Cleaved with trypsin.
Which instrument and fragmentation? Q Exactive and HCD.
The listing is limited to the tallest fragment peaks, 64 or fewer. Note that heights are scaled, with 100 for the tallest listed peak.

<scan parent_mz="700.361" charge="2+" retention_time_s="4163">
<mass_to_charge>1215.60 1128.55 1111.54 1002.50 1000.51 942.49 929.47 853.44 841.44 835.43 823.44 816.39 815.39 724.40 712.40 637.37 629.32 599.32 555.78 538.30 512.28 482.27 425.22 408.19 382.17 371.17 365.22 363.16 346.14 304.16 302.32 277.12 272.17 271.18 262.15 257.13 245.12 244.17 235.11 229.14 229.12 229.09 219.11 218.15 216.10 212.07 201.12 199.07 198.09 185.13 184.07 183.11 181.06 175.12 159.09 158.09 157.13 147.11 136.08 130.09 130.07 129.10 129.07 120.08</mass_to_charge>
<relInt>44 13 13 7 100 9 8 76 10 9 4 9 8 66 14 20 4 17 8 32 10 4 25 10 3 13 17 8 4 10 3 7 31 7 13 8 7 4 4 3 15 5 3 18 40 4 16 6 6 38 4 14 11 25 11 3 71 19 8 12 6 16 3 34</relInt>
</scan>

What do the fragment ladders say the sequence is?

Charge 2+ and m/z 700.361 put the neutral mass of the precursor at 1398.707 Da.

The y ions, taken from the C-terminus, build up from water plus a proton (19.018):
y1 175.12: +156.10 = R
y2 262.15: +87.03 = S
y3 425.22: +163.07 = Y
y4 538.30: +113.08 = L/I
y5 637.37: +99.07 = V
y6 724.40: +87.03 = S
y7 853.44: +129.04 = E
y8 1000.51: +147.07 = F
y10 1215.60: +215.09 = a gap (could be N + T, or Q + S, in either order)
From the last y ion to the intact peptide (MH+): 184.11 = a gap (could be A + L/I, in either order)

The steps fix <gap 184.11><gap 215.09>FESVLYSR, where a mass stands for residues that they leave open. Read L as L or I.

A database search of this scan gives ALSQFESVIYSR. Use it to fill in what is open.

184.11 = AL (calculated 184.121)
215.09 = SQ (calculated 215.091)
Whole peptide: calculated 1398.714 Da, measured 1398.707.

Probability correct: 99%
Annotation: 175.12 [y1], 262.15 [y2], 425.22 [y3], 538.30 [y4], 637.37 [y5], 724.40 [y6], 853.44 [y7], 1000.51 [y8], 1215.60 [y10], 185.13 [b2], 158.09 [y1-NH3], 245.12 [y2-NH3], 408.19 [y3-NH3], 835.43 [y7-H2O], 1111.54 [y9-NH3], 555.78 [y9-H2O^2+], 157.13 [a2], 244.17 [a3], 183.11 [int(LS-H2O)], 198.09 [int(SQ-H2O)], 201.12 [int(LS)], 216.10 [int(SQ)], 277.12 [int(FE)], 363.16 [int(SQF)], 120.08 [imm. F], 136.08 [imm. Y]